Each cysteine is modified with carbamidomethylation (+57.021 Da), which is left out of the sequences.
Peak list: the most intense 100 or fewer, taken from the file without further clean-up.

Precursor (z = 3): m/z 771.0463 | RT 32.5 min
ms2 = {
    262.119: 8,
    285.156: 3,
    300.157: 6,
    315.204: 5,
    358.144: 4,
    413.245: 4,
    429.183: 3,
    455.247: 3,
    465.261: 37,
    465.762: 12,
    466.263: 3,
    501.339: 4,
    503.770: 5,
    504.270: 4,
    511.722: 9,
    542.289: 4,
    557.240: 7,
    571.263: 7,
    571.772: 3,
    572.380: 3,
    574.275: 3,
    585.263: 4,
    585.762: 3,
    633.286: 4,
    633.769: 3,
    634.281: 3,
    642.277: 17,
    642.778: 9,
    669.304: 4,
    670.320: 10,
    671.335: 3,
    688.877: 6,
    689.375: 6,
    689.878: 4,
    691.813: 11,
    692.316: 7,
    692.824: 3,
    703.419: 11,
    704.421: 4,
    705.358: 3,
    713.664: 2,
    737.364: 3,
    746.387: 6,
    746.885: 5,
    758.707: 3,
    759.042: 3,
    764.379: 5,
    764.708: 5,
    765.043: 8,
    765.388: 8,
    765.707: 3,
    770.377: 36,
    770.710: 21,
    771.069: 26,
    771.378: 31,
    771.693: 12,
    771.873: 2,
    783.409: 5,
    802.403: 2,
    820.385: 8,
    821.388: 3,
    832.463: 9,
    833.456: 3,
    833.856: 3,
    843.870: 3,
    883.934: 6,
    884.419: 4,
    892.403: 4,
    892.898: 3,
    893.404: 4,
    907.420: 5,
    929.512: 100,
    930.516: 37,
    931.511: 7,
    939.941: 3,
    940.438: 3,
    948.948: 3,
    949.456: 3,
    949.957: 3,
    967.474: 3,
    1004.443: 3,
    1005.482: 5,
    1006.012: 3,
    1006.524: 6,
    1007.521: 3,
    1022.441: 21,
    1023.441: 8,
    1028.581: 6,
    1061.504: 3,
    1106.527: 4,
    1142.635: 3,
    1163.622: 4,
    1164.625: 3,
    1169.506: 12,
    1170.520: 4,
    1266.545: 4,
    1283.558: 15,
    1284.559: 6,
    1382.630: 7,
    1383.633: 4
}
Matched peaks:
m/z 501.34: y5
m/z 572.38: y6
m/z 703.42: y7
m/z 832.46: y8
m/z 929.51: y9
m/z 465.26: y9^2
m/z 1028.58: y10
m/z 1142.64: y11
m/z 746.39: y14^2
m/z 1106.53: y20^2
m/z 285.16: b3
m/z 413.25: b4
m/z 542.29: b5
m/z 705.36: b6
m/z 820.39: b7
m/z 907.42: b8
m/z 1022.44: b9
m/z 511.72: b9^2
m/z 1169.51: b10
m/z 585.26: b10^2
m/z 1283.56: b11
m/z 642.28: b11^2
m/z 1382.63: b12
m/z 691.81: b12^2
m/z 737.36: y14-18^2
m/z 1005.48: y18-17^2
m/z 1004.44: b9-18
m/z 1266.55: b11-17
m/z 633.29: b11-18^2
m/z 633.77: b11-17^2
m/z 765.04: p-18^3
m/z 262.12: internal FN
m/z 358.14: internal PEM
m/z 429.18: internal PEMA
m/z 557.24: internal PEMAGA
m/z 465.76: y9^2 iso1
m/z 466.26: y9^2 iso2
m/z 585.76: b10^2 iso1
m/z 642.78: b11^2 iso1
m/z 692.32: b12^2 iso1
m/z 704.42: y7 iso1
m/z 746.89: y14^2 iso1
m/z 821.39: b7 iso1
m/z 930.52: y9 iso1
m/z 931.51: y9 iso2
m/z 1023.44: b9 iso1
m/z 1284.56: b11 iso1
m/z 1383.63: b12 iso1
Plausible peptides:
1) VGQKEYDSDFNVPEMAGALLK (confidence 99%)
Modified residues: none
Monoisotopic mass: 2310.1202 Da
Mass error: -1.4 ppm
Matched intensity: 60%
Backbone bonds with an ion: 15 of 20
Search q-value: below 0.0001
Protein: WGR domain protein (MXAN_2892, Q1D8C0)
Precursor neutral mass: 2310.117 Da
Residues whose order the peaks leave open: G2-Q3, G17-K21

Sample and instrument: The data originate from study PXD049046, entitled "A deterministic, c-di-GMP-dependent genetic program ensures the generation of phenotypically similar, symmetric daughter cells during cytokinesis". Sample species: Myxococcus xanthus. Sample details: material: cells; treatment: biotin 100 µM and cephalexin 35 µg/ml; time: 4 h; medium: 1% CTT liquid medium; extract: streptavidin enrichment of biotinylated proteins, on-bead tryptic digest. Proteolytic enzyme: trypsin. The measurements used Orbitrap Exploris 480 as the mass spectrometer and HCD for fragmentation.